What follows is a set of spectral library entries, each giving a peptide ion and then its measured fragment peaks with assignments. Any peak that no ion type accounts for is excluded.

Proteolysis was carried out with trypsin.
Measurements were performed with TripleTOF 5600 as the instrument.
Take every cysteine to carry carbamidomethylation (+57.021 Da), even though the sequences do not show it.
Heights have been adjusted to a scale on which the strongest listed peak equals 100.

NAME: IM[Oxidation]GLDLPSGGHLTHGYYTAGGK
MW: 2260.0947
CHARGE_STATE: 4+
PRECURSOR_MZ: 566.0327
MZ	int [%]	Ion
110.073	83	immonium H
129.104	28	y1-H2O
130.088	22	y1-NH3
136.078	33	immonium Y
204.132	16	y2
243.144	19	y3-H2O
252.110	29	internal-GGH
254.152	30	b3-CH4SO
286.141	61	internal-GLD
296.138	19	internal-THG
318.146	25	b3
332.194	28	y4
433.247	26	y5
436.193	30	internal-PSGGH
534.927	25	y16(3+)
546.264	53	b5
595.347	19	b6-CH4SO
596.314	37	y6
816.399	65	y8
915.943	17	y18(2+)
953.438	41	y9
1054.487	25	y10
1167.575	20	y11
1418.692	28	y14
1505.706	68	y15
1602.764	100	y16
Est. probability: 99%